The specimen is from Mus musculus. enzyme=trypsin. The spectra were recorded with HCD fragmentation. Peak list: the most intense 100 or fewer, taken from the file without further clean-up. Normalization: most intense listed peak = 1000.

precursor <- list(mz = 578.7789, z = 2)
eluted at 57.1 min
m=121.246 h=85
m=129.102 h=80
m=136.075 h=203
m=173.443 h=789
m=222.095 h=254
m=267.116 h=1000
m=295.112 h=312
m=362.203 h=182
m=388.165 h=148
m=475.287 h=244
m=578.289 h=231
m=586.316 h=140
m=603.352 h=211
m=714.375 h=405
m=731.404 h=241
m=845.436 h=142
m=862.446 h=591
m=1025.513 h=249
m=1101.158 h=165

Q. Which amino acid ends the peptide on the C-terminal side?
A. K = lysine.

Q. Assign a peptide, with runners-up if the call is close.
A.
#1 MYMQQIQSK - secure, 99%

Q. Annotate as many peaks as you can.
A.
129.102  y(1)-H2O
136.075  imm(Y)
267.116  a(2)
295.112  b(2)
362.203  y(3)
388.165  internal-MQQ
475.287  y(4)
586.316  y(5)-NH3
603.352  y(5)
714.375  y(6)-NH3
731.404  y(6)
862.446  y(7)
1025.513  y(8)

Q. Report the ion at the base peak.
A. m/z: 267.116 | Ion: a(2) | Description: the first 2 residues (MY), charge 1+, minus CO

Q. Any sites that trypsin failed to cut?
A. It has none.